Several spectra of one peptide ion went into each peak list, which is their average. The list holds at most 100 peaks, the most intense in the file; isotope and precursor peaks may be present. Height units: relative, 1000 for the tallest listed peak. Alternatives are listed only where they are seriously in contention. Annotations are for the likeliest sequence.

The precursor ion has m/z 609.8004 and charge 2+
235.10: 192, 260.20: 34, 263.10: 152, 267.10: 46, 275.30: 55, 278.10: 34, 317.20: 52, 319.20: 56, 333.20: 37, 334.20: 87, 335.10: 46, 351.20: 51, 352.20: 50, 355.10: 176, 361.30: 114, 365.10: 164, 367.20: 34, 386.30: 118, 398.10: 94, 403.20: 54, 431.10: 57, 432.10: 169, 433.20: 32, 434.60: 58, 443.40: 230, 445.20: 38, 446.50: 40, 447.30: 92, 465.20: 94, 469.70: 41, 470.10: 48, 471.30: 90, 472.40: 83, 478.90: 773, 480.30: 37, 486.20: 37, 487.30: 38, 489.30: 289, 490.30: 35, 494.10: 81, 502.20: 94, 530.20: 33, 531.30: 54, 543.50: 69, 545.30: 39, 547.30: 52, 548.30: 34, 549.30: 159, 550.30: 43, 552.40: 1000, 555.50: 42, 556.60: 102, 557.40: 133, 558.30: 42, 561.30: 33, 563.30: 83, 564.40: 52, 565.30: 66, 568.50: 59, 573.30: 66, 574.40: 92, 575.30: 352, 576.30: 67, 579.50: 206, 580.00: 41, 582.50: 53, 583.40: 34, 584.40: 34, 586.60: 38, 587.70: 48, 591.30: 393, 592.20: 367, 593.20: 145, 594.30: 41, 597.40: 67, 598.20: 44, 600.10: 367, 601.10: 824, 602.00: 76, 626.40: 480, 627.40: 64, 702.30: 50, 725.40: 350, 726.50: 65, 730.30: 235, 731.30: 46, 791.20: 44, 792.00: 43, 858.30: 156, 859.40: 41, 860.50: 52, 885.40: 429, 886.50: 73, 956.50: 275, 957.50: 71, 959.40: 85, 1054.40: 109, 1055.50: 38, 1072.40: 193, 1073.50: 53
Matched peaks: [(260.20, "y2"), (361.30, "y3"), (489.30, "y4"), (626.40, "y5"), (725.40, "y6"), (885.40, "y7"), (443.40, "y7^2+"), (956.50, "y8"), (478.90, "y8^2+"), (552.40, "y9^2+"), (263.10, "b2"), (334.20, "b3"), (494.10, "b4"), (730.30, "b6"), (858.30, "b7"), (959.40, "b8"), (1072.40, "b9"), (471.30, "y4-18"), (575.30, "b5-18"), (1054.40, "b9-18"), (235.10, "a2"), (702.30, "a6"), (601.10, "precursor-18^2+"), (490.30, "y4 13C"), (576.30, "b5-18 13C"), (627.40, "y5 13C"), (726.50, "y6 13C"), (731.30, "b6 13C"), (859.40, "b7 13C"), (886.50, "y7 13C"), (957.50, "y8 13C"), (1073.50, "b9 13C")]
Peptide: DFAC[Carbamidomethyl]VHQTLK
Conf.: 99%
Molecular formula: C53H83N15O16S; Theoretical neutral mass: 1217.5863 Da; Explained intensity: 57%; Cleavages seen: 9 of 9; From protein: Plasma protease C1 inhibitor (Serping1, Q6P734); Protein's organism: Rattus norvegicus; Residues the ladder does not order: none

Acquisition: organism=Rattus norvegicus. Note that fragmentation was by CID. Fragments were measured at unit resolution, so match them within 0.5 m/z.